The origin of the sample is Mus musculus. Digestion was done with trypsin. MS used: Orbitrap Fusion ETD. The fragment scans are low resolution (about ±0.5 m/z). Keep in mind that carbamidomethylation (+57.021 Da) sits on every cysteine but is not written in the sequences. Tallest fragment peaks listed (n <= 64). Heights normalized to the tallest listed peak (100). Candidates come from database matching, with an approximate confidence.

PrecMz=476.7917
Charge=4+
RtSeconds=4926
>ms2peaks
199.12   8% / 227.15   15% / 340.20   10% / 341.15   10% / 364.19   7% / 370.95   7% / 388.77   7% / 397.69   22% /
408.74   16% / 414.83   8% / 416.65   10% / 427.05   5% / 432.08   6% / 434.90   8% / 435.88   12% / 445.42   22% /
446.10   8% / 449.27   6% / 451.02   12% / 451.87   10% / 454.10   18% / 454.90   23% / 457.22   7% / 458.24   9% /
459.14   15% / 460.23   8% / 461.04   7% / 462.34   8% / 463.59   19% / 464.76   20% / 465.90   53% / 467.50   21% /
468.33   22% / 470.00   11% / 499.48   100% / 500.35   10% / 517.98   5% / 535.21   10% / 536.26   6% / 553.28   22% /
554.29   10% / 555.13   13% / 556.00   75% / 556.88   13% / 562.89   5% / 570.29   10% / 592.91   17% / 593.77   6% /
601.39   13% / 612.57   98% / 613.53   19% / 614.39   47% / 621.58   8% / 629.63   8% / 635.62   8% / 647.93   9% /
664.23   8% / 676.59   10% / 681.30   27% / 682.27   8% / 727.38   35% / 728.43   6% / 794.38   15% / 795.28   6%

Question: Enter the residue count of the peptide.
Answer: It contains 16 residues.

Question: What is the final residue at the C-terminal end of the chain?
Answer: Arginine (R).

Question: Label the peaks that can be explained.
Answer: 499.48 y8++; 556.00 y9++ +L; 612.57 y10++ +L; 676.59 y11++ +Q; 454.10 b4; 553.28 b5 +V; 681.30 b6 +Q; 794.38 b7 +L; 535.21 b5-H2O; 664.23 b6-NH3; 554.29 b5 iso1; 682.27 b6 iso1; 795.28 b7 iso1

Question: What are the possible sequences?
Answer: QLPDVQLLAQQLLLRR, probability 0.99

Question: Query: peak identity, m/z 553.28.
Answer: At m/z 553.28 the ion is b5, which denotes the first 5 residues (QLPDV), charge 1+.

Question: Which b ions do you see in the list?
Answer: b4, b5, b6 and b7.

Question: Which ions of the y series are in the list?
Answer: y8, y9, y10 and y11.